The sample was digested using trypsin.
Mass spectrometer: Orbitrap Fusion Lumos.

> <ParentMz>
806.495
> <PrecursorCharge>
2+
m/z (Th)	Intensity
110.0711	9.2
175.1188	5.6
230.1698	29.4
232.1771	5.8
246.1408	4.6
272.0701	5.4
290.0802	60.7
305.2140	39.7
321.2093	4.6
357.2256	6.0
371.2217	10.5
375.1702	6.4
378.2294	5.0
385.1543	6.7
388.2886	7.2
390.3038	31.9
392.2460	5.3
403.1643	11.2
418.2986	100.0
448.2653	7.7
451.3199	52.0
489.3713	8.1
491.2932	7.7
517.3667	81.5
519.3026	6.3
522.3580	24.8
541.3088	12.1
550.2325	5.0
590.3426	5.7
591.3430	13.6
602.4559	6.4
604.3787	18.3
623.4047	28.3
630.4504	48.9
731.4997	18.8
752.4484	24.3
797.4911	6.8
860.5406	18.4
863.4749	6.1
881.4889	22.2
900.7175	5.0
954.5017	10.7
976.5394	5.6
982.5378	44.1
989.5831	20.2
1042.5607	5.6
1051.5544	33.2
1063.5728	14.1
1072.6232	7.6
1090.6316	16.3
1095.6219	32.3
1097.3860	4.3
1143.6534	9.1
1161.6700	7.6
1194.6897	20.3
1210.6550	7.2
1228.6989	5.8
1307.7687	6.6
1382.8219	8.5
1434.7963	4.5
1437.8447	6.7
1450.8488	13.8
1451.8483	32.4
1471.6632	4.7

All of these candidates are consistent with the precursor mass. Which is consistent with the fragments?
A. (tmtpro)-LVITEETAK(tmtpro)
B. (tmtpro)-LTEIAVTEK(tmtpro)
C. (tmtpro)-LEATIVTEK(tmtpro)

Choose A, (tmtpro)-LVITEETAK(tmtpro).

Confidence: very strong
Explained peaks:
- y1, 451.32
- y2, 522.36
- y3, 623.40
- y4, 752.45
- y5, 881.49
- y6, 982.54
- y7, 1095.62
- y8, 1194.69
- b1, 418.30
- b2, 517.37
- b3, 630.45
- b4, 731.50
- b5, 860.54
- b6, 989.58
- b7, 1090.63
- b8, 1161.67
- y5-H2O, 863.47
- b7-H2O, 1072.62
- b8-H2O, 1143.65
- a1, 390.30
- a2, 489.37
- a3, 602.46
- prec-H2O++, 797.49
- cleaved tag, 305.21